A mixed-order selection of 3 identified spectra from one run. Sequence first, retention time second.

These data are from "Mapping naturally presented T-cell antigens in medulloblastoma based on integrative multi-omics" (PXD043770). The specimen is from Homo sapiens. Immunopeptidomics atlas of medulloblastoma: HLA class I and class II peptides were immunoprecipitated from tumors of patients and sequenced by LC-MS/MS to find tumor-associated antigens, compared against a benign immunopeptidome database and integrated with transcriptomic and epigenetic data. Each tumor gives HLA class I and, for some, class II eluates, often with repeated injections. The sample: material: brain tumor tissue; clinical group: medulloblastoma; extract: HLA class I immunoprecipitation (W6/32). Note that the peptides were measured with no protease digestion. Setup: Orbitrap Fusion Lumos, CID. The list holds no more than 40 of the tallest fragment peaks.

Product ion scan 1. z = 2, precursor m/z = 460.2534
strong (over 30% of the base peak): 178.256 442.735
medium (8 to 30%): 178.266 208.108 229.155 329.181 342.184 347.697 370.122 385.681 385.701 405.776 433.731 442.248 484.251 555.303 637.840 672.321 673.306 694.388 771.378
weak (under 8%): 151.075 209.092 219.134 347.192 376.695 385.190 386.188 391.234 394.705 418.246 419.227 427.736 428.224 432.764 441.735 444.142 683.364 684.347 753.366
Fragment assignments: 219.134 y2, 347.192 y3, 484.251 y4, 694.388 y6, 347.697 y6(2+), 394.705 b7(2+), 329.181 y3-H2O, 208.108 b2-H2O, 209.092 b2-NH3, 418.246 b4-H2O, 419.227 b4-NH3, 555.303 b5-H2O, 683.364 b6-H2O, 684.347 b6-NH3, 342.184 b6-H2O(2+), 771.378 b7-NH3, 385.701 b7-H2O(2+)
Peptide: QPPIHQSL 99%
Elution time: 30.7 minutes

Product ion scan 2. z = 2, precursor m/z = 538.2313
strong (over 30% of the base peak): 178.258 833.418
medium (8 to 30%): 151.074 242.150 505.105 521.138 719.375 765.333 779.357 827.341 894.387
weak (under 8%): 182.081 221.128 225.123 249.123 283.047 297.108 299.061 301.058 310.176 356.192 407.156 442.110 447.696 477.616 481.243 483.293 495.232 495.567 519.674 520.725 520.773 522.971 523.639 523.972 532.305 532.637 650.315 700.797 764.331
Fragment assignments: 182.081 y1, 297.108 y2, 827.341 y7, 249.123 b2, 650.315 b6, 779.357 b7, 894.387 b8, 447.696 b8(2+), 221.128 a2
Peptide: FTDKSAEDY 99%
Elution time: 28.9 minutes

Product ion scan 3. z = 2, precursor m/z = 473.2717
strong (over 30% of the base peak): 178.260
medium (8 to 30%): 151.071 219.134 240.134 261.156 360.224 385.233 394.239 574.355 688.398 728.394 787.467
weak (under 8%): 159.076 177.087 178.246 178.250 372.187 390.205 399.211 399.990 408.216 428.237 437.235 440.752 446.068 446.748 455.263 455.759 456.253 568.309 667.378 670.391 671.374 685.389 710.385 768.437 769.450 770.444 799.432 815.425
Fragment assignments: 261.156 y2, 360.224 y3, 574.355 y5, 688.398 y6, 787.467 y7, 394.239 y7(2+), 159.076 b2, 372.187 b4, 685.389 b7, 799.432 b8, 670.391 y6-H2O, 671.374 y6-NH3, 769.450 y7-H2O, 770.444 y7-NH3, 385.233 y7-H2O(2+), 240.134 b3-H2O, 568.309 b6-H2O, 667.378 b7-H2O
Peptide: ASVNTLVNK 99%
Elution time: 29.2 minutes